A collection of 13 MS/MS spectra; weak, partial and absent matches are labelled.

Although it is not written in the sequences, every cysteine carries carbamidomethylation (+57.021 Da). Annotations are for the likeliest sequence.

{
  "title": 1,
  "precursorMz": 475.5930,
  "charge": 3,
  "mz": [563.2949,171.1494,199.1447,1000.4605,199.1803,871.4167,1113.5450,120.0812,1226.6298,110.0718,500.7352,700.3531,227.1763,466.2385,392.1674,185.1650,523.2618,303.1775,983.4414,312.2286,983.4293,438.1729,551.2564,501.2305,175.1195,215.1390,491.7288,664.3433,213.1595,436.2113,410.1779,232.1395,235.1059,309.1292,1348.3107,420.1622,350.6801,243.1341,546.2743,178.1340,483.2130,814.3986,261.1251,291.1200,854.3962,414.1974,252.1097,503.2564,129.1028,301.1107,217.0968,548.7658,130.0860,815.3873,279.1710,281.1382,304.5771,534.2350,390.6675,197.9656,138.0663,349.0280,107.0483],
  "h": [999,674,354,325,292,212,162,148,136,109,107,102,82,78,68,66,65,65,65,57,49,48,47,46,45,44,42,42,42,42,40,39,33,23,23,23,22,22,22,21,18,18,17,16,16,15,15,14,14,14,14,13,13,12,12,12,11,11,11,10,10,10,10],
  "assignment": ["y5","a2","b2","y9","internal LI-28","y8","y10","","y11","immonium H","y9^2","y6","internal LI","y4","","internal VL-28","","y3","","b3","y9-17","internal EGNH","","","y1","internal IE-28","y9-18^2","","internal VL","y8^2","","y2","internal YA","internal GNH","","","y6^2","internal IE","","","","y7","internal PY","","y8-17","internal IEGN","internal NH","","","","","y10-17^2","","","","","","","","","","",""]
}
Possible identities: {"VVLIEGNHPYAGR": 0.99}

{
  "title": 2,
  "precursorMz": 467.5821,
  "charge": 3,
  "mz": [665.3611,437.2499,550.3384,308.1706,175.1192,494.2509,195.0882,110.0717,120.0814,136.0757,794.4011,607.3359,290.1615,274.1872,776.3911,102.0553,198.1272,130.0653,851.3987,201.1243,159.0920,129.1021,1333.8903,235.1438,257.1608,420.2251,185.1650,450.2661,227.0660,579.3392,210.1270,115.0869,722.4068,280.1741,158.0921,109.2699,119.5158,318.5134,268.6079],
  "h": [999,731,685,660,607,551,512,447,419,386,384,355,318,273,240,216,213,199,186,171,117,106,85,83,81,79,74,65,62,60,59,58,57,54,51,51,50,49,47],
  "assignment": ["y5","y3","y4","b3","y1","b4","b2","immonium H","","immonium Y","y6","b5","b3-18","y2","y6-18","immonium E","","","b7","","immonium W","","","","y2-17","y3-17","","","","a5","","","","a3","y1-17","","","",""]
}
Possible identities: {"HGIWLEDLYVR": 0.99}

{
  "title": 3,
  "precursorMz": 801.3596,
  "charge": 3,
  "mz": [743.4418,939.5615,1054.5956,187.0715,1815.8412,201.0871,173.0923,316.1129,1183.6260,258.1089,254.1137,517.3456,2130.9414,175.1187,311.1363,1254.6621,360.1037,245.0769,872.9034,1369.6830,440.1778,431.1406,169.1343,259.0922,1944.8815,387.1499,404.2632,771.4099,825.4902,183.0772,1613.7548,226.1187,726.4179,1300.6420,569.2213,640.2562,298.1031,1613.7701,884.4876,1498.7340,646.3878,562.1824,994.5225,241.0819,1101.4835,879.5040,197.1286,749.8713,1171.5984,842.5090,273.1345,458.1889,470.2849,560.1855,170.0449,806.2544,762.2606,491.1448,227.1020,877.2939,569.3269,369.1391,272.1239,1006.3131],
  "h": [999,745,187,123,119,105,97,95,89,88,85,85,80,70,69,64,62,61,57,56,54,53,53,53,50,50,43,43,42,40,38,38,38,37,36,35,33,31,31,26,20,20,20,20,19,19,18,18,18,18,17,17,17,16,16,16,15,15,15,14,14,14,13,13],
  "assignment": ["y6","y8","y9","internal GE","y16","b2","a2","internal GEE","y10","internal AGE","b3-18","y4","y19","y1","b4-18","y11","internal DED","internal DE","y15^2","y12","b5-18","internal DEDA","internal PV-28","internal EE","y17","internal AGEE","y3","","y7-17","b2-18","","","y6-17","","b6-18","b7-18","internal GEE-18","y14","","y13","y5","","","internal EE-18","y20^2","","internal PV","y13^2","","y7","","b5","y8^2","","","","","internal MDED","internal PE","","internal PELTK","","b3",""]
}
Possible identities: {"EAAGEEAMDEDAEDPVPELTKR": 0.99}

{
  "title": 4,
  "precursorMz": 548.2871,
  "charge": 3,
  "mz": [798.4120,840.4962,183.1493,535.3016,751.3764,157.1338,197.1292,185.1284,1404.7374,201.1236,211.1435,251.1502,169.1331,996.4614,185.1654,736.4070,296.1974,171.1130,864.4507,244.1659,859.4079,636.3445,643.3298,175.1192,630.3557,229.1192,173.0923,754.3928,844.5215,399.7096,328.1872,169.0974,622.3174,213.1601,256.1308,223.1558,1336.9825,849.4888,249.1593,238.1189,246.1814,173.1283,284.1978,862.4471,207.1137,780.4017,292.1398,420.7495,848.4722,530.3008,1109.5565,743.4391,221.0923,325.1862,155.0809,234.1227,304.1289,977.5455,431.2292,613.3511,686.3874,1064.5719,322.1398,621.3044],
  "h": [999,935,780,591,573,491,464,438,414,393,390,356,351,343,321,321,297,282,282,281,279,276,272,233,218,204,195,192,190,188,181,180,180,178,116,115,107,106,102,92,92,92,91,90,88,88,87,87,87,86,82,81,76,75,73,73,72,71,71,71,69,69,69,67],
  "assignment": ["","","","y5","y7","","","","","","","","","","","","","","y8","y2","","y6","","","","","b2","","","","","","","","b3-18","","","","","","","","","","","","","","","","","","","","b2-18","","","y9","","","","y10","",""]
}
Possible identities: {"ATTASFSLLDTPGHPK": 0.99}

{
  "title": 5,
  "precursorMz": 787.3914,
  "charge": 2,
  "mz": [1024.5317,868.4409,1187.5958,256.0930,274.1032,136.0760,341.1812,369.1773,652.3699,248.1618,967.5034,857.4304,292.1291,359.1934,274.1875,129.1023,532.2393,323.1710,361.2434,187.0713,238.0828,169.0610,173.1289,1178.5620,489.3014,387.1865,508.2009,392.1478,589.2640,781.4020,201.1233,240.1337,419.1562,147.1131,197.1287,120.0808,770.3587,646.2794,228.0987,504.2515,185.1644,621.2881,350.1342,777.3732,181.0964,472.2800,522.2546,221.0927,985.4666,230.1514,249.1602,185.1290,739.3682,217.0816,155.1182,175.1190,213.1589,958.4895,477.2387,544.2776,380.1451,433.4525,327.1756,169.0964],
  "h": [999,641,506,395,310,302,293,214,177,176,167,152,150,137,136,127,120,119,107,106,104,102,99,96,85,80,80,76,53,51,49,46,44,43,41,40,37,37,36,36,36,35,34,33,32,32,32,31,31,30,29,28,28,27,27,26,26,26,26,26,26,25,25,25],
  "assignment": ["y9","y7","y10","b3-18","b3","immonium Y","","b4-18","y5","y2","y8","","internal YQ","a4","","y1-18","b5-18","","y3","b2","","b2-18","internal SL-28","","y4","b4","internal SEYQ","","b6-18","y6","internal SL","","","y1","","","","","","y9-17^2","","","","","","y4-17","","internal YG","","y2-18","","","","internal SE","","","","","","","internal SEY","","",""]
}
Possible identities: {"EGSLYGVSEYQITK": 0.99}

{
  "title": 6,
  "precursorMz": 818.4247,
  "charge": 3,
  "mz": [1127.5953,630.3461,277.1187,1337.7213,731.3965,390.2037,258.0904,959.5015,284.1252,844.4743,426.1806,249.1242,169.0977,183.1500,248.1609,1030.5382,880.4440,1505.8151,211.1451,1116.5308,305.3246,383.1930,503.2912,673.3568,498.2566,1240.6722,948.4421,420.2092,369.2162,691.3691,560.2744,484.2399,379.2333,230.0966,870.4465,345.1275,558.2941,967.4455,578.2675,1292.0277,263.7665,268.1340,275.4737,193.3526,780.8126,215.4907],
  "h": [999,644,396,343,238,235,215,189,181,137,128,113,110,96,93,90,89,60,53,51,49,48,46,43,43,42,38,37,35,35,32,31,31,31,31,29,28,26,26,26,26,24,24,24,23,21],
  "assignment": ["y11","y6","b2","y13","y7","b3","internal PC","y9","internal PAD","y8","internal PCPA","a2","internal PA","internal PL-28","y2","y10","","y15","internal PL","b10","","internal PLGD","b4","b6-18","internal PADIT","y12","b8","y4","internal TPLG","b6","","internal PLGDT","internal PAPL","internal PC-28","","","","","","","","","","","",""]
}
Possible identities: {"FELITSPCPAPLPADITPLGDTK": 0.99}

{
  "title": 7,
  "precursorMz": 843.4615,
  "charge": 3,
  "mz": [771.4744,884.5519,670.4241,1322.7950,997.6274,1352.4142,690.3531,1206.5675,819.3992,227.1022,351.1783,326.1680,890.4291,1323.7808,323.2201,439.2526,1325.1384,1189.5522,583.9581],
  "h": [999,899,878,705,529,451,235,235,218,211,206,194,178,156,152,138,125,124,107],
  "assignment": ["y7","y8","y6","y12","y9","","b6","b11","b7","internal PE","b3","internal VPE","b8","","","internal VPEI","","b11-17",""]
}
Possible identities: {"HNVPEIEAQTSPEVLLTPLTIAR": 0.90}

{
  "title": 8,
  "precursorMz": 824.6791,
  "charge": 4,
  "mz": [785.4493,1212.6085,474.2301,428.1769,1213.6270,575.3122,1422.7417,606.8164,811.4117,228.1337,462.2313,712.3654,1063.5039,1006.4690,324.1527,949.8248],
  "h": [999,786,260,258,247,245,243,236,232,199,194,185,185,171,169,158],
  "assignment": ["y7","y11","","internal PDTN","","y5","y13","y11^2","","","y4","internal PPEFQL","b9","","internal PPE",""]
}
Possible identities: {"ILAQYDFPDPPEFQLVPLPDTNPLLTGER": 0.60}

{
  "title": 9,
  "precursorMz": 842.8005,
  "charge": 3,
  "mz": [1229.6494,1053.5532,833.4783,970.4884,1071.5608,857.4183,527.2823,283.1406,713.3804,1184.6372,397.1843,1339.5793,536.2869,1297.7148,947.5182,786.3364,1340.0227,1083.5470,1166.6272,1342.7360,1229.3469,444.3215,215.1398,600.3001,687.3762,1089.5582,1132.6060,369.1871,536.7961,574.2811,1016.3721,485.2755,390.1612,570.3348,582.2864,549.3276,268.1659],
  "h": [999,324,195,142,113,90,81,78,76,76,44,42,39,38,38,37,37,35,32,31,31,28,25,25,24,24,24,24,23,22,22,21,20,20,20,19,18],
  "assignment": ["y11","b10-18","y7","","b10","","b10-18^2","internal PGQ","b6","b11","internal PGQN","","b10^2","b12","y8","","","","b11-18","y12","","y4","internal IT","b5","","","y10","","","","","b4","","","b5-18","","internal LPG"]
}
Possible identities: {"NKLEDLSGITILPGQNPYEALIK": 0.90}

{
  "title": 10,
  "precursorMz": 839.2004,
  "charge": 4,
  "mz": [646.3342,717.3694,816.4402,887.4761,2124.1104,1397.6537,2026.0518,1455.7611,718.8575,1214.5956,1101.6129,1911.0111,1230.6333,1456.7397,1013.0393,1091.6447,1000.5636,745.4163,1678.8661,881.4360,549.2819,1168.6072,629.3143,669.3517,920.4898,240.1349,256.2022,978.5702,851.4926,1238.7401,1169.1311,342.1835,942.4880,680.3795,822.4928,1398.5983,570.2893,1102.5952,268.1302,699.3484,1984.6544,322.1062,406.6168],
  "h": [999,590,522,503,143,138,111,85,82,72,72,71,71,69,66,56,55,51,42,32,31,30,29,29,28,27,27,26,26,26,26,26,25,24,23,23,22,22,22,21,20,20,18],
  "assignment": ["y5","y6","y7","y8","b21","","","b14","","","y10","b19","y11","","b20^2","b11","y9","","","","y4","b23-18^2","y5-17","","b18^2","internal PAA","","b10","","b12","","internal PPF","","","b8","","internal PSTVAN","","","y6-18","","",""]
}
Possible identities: {"LKPPFPAAVGLFGCPSTVANVETIAVAPTICR": 0.99}

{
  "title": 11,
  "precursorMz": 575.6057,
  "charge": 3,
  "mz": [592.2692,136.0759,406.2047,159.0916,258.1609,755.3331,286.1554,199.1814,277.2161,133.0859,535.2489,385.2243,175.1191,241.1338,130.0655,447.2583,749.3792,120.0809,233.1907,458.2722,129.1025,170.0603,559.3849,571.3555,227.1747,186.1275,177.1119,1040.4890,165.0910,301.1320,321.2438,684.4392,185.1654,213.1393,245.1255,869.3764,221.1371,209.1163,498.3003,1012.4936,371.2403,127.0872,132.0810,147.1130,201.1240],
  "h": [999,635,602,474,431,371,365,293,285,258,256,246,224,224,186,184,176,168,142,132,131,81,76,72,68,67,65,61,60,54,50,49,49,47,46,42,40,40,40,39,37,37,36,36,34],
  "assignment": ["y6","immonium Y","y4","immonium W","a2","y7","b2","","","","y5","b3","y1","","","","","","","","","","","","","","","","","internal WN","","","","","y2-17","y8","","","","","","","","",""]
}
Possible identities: {"WVVIGDWNYGEGSSR": 0.99}

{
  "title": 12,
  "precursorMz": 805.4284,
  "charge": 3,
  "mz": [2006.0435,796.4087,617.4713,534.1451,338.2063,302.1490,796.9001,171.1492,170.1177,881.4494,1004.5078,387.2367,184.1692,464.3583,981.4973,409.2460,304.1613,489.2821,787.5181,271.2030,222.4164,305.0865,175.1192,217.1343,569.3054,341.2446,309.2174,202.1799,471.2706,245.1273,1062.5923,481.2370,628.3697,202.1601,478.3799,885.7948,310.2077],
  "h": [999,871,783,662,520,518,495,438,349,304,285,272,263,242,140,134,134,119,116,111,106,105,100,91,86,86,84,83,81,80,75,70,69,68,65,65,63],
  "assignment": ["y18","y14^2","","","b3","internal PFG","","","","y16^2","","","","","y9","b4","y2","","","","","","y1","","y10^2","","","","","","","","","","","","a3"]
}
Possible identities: {"[-17.0265]-QIIAPFGIPIEDRPPVPSAEER": 0.90}

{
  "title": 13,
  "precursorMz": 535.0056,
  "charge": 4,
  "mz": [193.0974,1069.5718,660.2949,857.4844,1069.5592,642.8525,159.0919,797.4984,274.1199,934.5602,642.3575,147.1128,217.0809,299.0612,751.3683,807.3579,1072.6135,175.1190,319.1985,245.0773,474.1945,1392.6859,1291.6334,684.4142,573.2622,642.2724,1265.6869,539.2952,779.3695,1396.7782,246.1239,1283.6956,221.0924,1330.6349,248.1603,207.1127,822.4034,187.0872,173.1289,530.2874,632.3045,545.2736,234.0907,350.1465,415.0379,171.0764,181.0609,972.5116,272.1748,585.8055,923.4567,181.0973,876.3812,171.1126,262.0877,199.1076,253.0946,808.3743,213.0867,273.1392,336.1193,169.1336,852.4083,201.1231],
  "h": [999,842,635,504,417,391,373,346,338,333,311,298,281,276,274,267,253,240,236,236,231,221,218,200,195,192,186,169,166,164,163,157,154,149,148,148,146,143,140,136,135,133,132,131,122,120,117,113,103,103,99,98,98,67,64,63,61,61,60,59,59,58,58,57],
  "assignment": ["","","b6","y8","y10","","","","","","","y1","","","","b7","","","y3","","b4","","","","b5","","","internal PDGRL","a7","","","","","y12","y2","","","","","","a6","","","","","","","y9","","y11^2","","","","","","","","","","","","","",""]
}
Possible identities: {"SDRDVSFCTPDGRLPDATK": 0.99}

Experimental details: The sample originates from Verticillium dahliae JR2. Proteolytic enzyme: trypsin. Instrument of acquisition: Q Exactive HF. Peaks come from MaxQuant's processed lists, in which most multiply charged fragments are given as 1+.